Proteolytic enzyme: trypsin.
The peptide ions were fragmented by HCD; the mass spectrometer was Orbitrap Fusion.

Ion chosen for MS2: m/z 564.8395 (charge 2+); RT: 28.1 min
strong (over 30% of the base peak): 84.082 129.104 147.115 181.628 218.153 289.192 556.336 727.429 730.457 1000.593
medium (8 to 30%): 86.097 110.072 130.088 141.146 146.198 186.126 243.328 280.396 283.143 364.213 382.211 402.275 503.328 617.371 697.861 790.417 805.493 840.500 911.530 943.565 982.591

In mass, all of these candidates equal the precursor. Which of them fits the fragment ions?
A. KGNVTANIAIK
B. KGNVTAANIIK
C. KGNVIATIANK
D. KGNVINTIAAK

D, i.e. KGNVINTIAAK. Ion matches (b and y): 5 for A, 5 for B, 6 for C and 12 for D.

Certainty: 99%
Labelled peaks: 147.12 = y_1 | 218.15 = y_2 | 289.19 = y_3 | 402.28 = y_4 | 503.33 = y_5 | 617.37 = y_6 | 730.46 = y_7 | 943.57 = y_9 | 1000.59 = y_10 | 186.13 = b_2 | 727.43 = b_7 | 364.21 = b_7++ | 840.50 = b_8 | 982.59 = b_10 | 129.10 = y_1-H2O | 130.09 = y_1-NH3 | 283.14 = b_3-NH3 | 382.21 = b_4-NH3 | 556.34 = prec-NH3++ | 84.08 = immonium K-NH3 | 86.10 = immonium L/I